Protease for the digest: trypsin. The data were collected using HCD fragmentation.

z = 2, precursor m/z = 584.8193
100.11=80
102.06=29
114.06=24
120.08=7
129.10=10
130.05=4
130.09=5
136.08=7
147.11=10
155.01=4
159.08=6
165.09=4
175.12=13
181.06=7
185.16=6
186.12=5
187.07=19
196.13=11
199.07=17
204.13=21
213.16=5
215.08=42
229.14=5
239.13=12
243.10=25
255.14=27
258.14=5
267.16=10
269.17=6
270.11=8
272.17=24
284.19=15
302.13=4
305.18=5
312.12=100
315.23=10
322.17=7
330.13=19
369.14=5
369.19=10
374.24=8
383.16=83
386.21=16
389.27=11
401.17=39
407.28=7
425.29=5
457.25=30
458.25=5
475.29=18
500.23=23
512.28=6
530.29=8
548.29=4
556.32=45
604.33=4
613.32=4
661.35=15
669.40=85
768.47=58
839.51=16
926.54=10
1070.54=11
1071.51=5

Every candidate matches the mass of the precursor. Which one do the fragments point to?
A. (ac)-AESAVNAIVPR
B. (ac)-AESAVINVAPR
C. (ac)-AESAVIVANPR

Best fit: C

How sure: almost certain, 99%
Fragment ions:
E immonium	102.06
b1+	114.06
int. SA	159.08
y1+	175.12
int. VI-CO	185.16
int. VI	213.16
b2+	243.10
y2-NH3+	255.14
int. SAV	258.14
y2+	272.17
a3+	302.13
b3-H2O+	312.12
b3+	330.13
y3-NH3+	369.19
b4-H2O+	383.16
y3+	386.21
b4+	401.17
y4+	457.25
b5+	500.23
y5+	556.32
b6+	613.32
y6+	669.40
y7+	768.47
y8+	839.51
y9+	926.54